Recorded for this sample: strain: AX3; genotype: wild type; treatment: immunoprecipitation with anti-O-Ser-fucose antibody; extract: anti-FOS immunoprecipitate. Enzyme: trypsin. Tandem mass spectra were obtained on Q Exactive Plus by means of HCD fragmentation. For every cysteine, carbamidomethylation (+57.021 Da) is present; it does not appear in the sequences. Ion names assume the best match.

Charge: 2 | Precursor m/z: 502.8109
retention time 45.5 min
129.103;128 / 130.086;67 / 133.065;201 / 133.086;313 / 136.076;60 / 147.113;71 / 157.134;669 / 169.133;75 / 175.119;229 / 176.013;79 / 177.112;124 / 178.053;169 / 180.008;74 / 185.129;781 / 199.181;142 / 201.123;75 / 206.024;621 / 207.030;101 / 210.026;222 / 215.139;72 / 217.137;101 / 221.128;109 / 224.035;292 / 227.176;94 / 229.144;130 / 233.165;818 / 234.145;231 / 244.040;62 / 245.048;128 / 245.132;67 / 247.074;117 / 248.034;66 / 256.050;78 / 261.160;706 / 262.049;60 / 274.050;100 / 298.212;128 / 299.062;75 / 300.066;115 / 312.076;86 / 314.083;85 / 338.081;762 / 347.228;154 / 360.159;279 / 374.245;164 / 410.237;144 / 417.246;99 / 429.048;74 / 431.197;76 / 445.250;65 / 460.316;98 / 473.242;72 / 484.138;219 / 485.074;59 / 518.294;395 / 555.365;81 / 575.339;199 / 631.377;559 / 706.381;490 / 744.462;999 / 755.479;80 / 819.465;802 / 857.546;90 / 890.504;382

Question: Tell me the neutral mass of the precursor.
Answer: M = (m/z − 1.00728) × 2 = 1003.607 Da.

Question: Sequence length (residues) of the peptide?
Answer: Length: 8 residues.

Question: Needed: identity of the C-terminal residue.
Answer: Arginine, i.e. R.

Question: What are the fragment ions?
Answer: 175.119 (y1 +R) | 417.246 (y3 +LE) | 518.294 (y4 +T) | 631.377 (y5 +L) | 744.462 (y6 +L) | 857.546 (y7 +L) | 261.160 (b2 +FL) | 374.245 (b3 +L) | 233.165 (a2)

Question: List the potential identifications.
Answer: FLLLTLER (confidence 0.99)
Probable second peptide in the scan: IAIMDILSK, charge 2, m/z 502.30; its peaks: 147.113 (y1) | 185.129 (b2) | 234.145 (y2) | 298.212 (b3) | 347.228 (y3) | 460.316 (y4) | 575.339 (y5) | 706.381 (y6) | 819.465 (y7) | 890.504 (y8)